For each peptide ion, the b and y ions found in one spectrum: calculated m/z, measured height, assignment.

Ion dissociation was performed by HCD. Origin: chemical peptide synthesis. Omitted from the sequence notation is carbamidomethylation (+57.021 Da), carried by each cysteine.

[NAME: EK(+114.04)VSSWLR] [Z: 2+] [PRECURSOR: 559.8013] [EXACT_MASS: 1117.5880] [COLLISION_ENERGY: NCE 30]
M/Z	norm. int.	label
747.415	100	y6
648.346	99	y5
561.314	22	y4
495.280	8	y7++
474.282	11	y3
471.256	8	b3
372.188	11	b2
288.203	7	y2
175.119	14	y1

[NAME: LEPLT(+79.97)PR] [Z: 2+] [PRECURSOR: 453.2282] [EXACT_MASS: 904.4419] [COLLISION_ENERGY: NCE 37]
M/Z	norm. int.	label
663.323	13	y5
566.270	4	y4
453.271	21	b4
453.186	5	y3
332.165	19	y5++
272.172	100	y2
243.134	16	b2
175.119	48	y1

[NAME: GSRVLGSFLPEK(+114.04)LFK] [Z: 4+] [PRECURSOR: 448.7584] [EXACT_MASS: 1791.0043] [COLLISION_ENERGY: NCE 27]
M/Z	norm. int.	label
988.583	5	y7
917.520	7	b9
875.499	68	y6
804.436	35	b8
778.446	10	y5
693.380	1	b12++
657.368	14	b7
649.403	13	y4
640.356	4	y10++
611.845	2	y9++
570.336	10	b6
568.329	2	y8++
513.314	12	b5
494.795	14	y7++
459.264	2	b9++
438.253	100	y6++
407.265	7	y3
402.722	4	b8++
400.230	20	b4
330.199	2	y7+++
329.188	1	b7++
301.162	9	b3
294.181	13	y2
292.504	2	y6+++
285.672	2	b6++
257.161	6	b5++
147.113	10	y1
145.061	2	b2

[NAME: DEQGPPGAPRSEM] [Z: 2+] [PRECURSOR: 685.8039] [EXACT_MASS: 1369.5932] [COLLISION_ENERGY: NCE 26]
M/Z	norm. int.	label
1126.531	2	y11
1005.475	2	b10
998.472	48	y10
941.451	39	y9
844.398	30	y8
752.321	11	b8
747.345	11	y7
690.324	7	y6
681.284	2	b7
624.262	2	b6
619.287	44	y5
611.278	5	b12++
563.769	18	y11++
527.210	4	b5
522.234	2	y4
499.740	8	y10++
471.229	100	y9++
430.157	18	b4
422.703	4	y8++
373.135	15	b3
245.077	15	b2
150.058	2	y1